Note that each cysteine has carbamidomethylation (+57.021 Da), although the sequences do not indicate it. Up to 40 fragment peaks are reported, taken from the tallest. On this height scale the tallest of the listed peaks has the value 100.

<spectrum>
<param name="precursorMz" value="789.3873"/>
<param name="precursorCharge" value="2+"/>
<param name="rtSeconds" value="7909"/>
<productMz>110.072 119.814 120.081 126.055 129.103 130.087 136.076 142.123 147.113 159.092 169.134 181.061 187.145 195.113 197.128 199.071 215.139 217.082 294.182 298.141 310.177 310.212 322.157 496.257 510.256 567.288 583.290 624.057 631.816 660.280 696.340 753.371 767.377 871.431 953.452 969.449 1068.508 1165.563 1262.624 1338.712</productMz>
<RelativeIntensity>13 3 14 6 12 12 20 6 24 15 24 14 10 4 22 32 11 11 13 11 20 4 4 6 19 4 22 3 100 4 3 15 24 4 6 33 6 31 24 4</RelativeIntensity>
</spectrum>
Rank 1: ESVPPVTDWAWYK
Certainty: confident
Modified residues: none; Elemental formula: C76H104N16O21; Bond coverage: 9 of 12; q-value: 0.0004; Protein: Basigin (BSG, P35613); Precursor neutral mass: 1576.760 Da; Specificity: one end was not made by the enzyme
Peak identities:
129.103	y1-H2O+
130.087	y1-NH3+
136.076	imm Y
147.113	y1+
159.092	imm W
169.134	int VP-CO
195.113	int PP
197.128	int VP
199.071	b2-H2O+
217.082	b2+
294.182	int VPP
298.141	b3-H2O+
310.177	y2+
496.257	y3+
510.256	b5+
583.290	y9++
631.816	y10++
696.340	int PPVTDW
753.371	y5+
969.449	y7+
1068.508	y8+
1165.563	y9+
1262.624	y10+

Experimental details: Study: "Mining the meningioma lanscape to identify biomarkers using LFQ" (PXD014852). Origin (species): Homo sapiens. Snap-frozen tissue washed in PBS, lysed in 8 M urea with sonication, trypsin digested, C18 cleanup; 1 µg peptides on nano-LC Q Exactive, 240 min gradient, label-free DDA. Sample details: material: brain tumor tissue; clinical group: meningioma. Protease: trypsin. Tandem mass spectra were obtained on Q Exactive by means of HCD fragmentation.